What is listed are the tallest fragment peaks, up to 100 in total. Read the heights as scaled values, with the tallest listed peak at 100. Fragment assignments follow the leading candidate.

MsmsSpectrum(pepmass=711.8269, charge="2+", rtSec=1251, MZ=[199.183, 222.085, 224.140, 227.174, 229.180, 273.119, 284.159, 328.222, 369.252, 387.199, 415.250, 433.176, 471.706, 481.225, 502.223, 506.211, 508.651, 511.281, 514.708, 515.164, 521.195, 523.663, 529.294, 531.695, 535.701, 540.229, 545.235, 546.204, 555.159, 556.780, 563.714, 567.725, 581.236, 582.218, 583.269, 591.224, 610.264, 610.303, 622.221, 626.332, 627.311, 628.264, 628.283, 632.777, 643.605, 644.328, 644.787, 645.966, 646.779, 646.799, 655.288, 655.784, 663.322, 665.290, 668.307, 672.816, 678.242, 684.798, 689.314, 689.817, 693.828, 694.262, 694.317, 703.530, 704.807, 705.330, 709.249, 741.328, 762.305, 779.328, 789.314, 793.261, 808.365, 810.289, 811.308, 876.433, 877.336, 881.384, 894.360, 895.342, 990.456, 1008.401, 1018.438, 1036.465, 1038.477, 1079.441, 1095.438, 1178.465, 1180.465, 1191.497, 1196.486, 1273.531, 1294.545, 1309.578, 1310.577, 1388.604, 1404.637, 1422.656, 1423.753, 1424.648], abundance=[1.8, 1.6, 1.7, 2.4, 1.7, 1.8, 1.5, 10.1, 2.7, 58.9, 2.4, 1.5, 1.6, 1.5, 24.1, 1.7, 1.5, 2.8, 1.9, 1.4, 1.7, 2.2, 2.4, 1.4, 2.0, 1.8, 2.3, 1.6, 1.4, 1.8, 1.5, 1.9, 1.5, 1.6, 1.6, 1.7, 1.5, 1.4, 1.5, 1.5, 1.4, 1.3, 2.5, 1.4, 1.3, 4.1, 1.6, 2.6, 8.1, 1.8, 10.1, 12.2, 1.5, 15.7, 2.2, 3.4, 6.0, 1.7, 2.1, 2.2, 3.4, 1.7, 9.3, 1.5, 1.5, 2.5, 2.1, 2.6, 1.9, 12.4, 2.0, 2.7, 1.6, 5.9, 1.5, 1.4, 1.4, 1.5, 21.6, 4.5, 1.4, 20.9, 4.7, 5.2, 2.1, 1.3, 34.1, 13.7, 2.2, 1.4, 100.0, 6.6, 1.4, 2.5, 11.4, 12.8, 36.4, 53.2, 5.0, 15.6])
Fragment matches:
* 387.199 = y3
* 502.223 = y4
* 665.290 = y5
* 779.328 = y6
* 894.360 = y7
* 1008.401 = y8
* 1095.438 = y9
* 1196.486 = y10
* 1309.578 = y11
* 655.288 = y11++
* 227.174 = b2
* 328.222 = b3
* 415.250 = b4
* 529.294 = b5
* 644.328 = b6
* 1036.465 = b9
* 273.119 = y2-NH3
* 762.305 = y6-NH3
* 877.336 = y7-NH3
* 1178.465 = y10-H2O
* 646.779 = y11-NH3++
* 511.281 = b5-H2O
* 741.328 = b7-NH3
* 1018.438 = b9-H2O
* 199.183 = a2
* 1422.656 = prec
* 655.784 = y11++ isotope
Candidate: ILTSNDNYDPDR
Match confidence: confident
Formula: C59H91N17O24 | Theoretical neutral mass: 1421.6423 Da | Mass error: -2.1 ppm | Explained intensity: 66% | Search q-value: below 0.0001

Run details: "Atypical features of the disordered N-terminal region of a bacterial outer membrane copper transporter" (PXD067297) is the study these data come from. The sample analysed here came from Caulobacter vibrioides NA1000. Experimental condition: strain: NA1000; medium: PYE. Protease: trypsin. The instrument used was timsTOF Pro.